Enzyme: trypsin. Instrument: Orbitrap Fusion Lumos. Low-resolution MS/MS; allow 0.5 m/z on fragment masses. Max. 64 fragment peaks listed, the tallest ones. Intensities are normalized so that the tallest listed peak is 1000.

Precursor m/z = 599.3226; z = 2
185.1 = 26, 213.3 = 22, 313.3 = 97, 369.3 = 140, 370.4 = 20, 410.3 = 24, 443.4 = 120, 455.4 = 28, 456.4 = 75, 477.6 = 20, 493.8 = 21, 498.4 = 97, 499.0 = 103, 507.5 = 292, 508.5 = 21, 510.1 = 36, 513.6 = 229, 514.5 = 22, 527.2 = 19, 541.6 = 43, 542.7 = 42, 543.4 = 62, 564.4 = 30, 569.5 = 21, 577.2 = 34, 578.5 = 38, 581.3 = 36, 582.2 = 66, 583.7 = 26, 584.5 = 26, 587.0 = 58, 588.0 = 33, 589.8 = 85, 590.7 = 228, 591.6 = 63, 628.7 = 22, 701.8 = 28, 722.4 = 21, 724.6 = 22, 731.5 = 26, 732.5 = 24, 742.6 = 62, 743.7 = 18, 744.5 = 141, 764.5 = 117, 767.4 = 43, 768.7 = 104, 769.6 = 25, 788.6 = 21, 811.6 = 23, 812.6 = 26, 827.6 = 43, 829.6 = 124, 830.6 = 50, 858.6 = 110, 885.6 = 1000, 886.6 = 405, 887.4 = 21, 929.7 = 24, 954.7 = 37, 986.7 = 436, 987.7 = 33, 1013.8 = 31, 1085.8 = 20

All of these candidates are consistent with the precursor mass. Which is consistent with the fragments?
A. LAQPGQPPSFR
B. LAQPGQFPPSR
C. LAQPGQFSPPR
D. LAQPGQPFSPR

C, LAQPGQFSPPR. Ion matches (b and y): 10 for A, 12 for B, 14 for C and 10 for D.

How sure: very strong
Peak identities: 369.3 (y3+), 456.4 (y4+), 731.5 (y6+), 788.6 (y7+), 885.6 (y8+), 443.4 (y8++), 507.5 (y9++), 313.3 (b3+), 410.3 (b4+), 742.6 (b7+), 829.6 (b8+), 498.4 (y9-H2O++), 578.5 (b6-NH3+), 724.6 (b7-H2O+), 811.6 (b8-H2O+), 812.6 (b8-NH3+), 590.7 (precursor-H2O++), 370.4 (y3+ iso1), 743.7 (b7+ iso1), 830.6 (b8+ iso1), 886.6 (y8+ iso1)